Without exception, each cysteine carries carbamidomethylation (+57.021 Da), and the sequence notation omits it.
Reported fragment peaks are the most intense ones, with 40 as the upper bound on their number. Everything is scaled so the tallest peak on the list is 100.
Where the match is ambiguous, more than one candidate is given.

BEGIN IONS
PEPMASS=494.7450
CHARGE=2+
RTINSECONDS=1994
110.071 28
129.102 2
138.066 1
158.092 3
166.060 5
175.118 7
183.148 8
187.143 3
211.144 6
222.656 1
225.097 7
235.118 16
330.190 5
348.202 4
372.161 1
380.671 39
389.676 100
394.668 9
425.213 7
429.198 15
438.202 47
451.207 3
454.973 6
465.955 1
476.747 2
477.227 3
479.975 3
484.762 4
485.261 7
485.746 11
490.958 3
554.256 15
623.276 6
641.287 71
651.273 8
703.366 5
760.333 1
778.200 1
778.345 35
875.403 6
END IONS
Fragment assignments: 389.676 [y6++] | 641.287 [y5] | 438.202 [y7++] | 380.671 [y6-H2O++] | 778.345 [y6] | 110.071 [Imm-H] | 235.118 [PH internal] | 554.256 [y4] | 429.198 [y7-H2O++] | 183.148 [a2] | 175.118 [y1] | 425.213 [y3] | 225.097 [HS internal] | 875.403 [y7] | 623.276 [y5-H2O] | 211.144 [b2] | 330.190 [b3-H2O] | 348.202 [b3] | 158.092 [y1-NH3] | 760.333 [y6-H2O]
Leading candidate: LPHSEYSR
Confidence in the match: firm
Runners-up: none close
Calculated monoisotopic mass: 987.4774 Da
Precursor mass error: -2.0 ppm
Protein: WD repeat-containing protein 20 (WDR20, Q8TBZ3)
Residues: 27-34
Observed mass: 987.475 Da

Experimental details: The sample was taken from Homo sapiens. Precursor fragmentation: HCD.